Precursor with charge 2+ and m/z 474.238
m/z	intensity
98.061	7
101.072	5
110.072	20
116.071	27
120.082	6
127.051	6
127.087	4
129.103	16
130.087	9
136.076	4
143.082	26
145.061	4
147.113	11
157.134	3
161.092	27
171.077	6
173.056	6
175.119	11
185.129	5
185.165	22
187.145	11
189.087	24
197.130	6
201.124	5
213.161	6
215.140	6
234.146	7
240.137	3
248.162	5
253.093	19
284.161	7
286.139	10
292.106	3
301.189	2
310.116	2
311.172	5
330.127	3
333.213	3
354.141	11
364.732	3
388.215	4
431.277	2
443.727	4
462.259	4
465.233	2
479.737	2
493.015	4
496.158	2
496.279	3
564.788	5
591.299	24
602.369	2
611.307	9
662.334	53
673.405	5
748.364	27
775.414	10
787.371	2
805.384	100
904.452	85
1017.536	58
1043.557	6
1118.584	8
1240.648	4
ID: GDLAEEVSK (0.99)
Elemental formula: C39H66N10O17
Calculated monoisotopic mass: 946.4607 Da
Share of listed intensity explained: 21%
Bonds covered: 7 of 8
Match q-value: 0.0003
Taxon: Pseudomonas aeruginosa
Measured neutral mass: 946.461 Da
Order not shown by the fragments: G1-D2
Interpreted peaks:
* 662.334 = y6
* 591.299 = y5
* 129.103 = y1-H2O
* 147.113 = y1
* 286.139 = b3
* 775.414 = y7
* 130.087 = y1-NH3
* 234.146 = y2
* 173.056 = b2
* 145.061 = a2
* 388.215 = y7(2+)
* 462.259 = y4
* 333.213 = y3
* 465.233 = prec-H2O(2+)

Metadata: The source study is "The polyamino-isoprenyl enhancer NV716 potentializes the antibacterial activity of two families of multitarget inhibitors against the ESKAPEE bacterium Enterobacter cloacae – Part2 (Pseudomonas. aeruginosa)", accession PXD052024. Organism(s): Pseudomonas aeruginosa BWHPSA046. Experimental condition: strain: PAO1; material: total cell lysate; extract: streptavidin enrichment of desthiobiotin-clicked proteins. The proteins were cleaved with trypsin. Analysis was carried out on Q Exactive Plus. Peaks come from MaxQuant's processed lists, in which most multiply charged fragments are given as 1+.